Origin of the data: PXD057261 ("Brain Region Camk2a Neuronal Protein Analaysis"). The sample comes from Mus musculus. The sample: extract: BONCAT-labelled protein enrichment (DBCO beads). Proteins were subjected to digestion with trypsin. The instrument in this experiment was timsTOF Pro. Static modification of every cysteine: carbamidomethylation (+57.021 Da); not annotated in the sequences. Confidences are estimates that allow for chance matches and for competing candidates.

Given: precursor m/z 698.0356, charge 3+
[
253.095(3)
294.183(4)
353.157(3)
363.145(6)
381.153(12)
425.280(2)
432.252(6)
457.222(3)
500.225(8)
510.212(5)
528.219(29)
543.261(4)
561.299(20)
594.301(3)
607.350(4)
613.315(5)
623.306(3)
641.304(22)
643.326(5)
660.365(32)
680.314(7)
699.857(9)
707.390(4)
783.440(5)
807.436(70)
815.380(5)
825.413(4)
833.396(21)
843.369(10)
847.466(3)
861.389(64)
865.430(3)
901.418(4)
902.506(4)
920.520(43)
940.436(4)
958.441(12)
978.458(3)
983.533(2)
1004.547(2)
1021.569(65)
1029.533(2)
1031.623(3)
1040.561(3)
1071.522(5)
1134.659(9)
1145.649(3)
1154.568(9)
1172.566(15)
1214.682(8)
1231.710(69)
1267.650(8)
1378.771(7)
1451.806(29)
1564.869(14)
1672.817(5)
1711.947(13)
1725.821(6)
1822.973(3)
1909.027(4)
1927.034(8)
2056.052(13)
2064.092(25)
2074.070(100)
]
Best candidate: [Formyl]-HSQFIGYPITLFVEKER (moderate); HS[Formyl]QFIGYPITLFVEKER (very weak)
Peak assignments under the best match: {"253.095": "b2", "353.157": "a3", "363.145": "b3-H2O", "381.153": "b3", "432.252": "y3", "500.225": "a4", "510.212": "b4-H2O", "528.219": "b4", "561.299": "y4", "607.350": "y10-H2O++", "623.306": "b5-H2O", "641.304": "b5", "643.326": "b11++", "660.365": "y5", "680.314": "b6-H2O", "807.436": "y6", "833.396": "a7", "843.369": "b7-H2O", "847.466": "y14-H2O++", "861.389": "b7", "902.506": "y7-H2O", "920.520": "y7", "940.436": "b8-H2O", "958.441": "b8", "1004.547": "y8-NH3", "1021.569": "y8", "1071.522": "b9", "1134.659": "y9", "1154.568": "b10-H2O", "1172.566": "b10", "1214.682": "y10-NH3", "1231.710": "y10", "1267.650": "b11-H2O", "1451.806": "y12", "1564.869": "y13", "1711.947": "y14", "1822.973": "y15-NH3", "1909.027": "y16-H2O", "1927.034": "y16"}